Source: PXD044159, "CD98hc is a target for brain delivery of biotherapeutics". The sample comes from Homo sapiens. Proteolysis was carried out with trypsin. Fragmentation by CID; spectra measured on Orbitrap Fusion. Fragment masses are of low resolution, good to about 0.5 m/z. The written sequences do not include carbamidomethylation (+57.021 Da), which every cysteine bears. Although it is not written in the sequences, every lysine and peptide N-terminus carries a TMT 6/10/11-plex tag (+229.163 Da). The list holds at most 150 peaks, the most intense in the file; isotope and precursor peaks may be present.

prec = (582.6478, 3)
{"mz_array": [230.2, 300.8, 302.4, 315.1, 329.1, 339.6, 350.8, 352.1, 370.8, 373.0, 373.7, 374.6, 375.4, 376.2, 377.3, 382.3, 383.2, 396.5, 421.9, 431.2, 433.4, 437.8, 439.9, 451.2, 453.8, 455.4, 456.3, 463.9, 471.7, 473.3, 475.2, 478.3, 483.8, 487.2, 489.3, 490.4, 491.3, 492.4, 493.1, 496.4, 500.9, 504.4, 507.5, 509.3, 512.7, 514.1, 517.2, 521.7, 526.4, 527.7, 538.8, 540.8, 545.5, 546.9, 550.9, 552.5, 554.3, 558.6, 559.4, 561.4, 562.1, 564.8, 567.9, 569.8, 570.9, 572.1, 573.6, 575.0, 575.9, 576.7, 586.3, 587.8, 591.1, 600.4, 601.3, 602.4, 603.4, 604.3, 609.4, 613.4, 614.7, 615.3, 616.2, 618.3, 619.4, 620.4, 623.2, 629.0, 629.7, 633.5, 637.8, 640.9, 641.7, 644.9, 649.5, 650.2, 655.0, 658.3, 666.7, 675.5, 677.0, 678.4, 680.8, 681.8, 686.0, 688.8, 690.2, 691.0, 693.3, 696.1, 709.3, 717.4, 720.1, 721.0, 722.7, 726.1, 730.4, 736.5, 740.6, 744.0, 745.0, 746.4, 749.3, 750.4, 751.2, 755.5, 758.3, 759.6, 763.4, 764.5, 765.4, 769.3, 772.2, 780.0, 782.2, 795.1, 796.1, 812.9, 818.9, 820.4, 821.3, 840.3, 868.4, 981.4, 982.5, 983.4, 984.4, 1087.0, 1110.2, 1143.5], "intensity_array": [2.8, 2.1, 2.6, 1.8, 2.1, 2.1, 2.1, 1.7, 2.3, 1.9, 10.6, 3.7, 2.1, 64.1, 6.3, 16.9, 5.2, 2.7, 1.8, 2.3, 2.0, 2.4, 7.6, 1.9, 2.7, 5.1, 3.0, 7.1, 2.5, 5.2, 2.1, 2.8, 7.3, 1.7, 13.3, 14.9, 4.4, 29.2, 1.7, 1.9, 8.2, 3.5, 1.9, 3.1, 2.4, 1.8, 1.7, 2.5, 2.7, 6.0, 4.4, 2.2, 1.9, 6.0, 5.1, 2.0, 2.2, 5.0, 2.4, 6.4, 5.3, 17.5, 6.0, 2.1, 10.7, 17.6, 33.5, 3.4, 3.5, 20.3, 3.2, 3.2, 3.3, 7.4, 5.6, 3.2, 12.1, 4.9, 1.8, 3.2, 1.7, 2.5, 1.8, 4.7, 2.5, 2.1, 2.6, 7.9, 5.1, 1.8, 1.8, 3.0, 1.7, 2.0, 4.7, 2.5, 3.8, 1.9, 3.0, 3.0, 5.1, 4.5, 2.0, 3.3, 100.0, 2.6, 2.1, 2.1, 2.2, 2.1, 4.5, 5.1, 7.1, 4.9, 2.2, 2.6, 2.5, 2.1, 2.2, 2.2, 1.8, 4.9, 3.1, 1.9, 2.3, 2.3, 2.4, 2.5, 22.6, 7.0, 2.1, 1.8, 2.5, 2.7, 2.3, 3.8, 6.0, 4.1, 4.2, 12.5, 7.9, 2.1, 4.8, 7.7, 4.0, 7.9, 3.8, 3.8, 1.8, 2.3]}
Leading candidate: GEALYGYCNLK
ID confidence: very strong, 99%
Modifications: only the fixed ones
Formula: C73[13C]8H126N16[15N]2O22S
Theoretical neutral mass: 1744.9224 Da
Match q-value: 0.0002
Protein match: Zinc finger CCCH-type antiviral protein 1-like (ZC3HAV1L, Q96H79)
Position in protein: 175-185
Order not shown by the fragments: G1-L4, Y5-G6, Y7-C8
Peak identities: 376.2 -> y1 | 377.3 -> y1 13C | 382.3 -> b5^2+ or y4^2+ | 489.3 -> y2 | 492.4 -> y6^2+ or b7^2+ | 564.8 -> y7-H2O^2+ | 572.1 -> b8^2+ | 573.6 -> y7^2+ | 576.7 -> prec-H2O^3+ | 603.4 -> y3 | 604.3 -> y3 13C | 686.0 -> b10^2+ | 763.4 -> y4 or b5 | 820.4 -> b6 | 821.3 -> b6 13C | 1143.5 -> b8